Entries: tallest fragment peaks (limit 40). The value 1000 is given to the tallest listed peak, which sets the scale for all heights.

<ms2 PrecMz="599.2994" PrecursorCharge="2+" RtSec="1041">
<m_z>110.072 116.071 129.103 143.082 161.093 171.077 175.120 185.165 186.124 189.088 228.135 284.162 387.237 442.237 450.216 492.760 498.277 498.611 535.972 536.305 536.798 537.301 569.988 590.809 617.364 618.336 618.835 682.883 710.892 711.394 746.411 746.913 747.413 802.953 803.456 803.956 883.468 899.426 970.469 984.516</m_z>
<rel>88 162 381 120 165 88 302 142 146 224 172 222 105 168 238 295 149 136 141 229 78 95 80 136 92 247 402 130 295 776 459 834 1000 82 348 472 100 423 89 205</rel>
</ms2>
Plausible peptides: {"AGVAPEMMVHR": "fairly high, 90%"}
Modified residues: none
Calculated mass: 1196.5794 Da
Share of listed intensity explained: 13%
Backbone bonds with an ion: 3 of 10
Order not fixed by the main ion series: A1-V3, P5-H10
Assigned peaks:
H immonium 110.07
y1 175.12
b3 228.14
y7(2+) 450.22
y7 899.43
y8 970.47

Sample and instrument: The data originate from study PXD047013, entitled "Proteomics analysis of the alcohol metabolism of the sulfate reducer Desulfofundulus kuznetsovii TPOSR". The sample analysed here came from Desulfofundulus sp. TPOSR. The sample: strain: TPOSR (DSM 110707); genome: GCF_011393055.1; material: cells; treatment: lactate (20 mM) as electron donor; time: mid-exponential phase. Digested with trypsin. Instrument used: Orbitrap Exploris 480. Fragmentation used: HCD.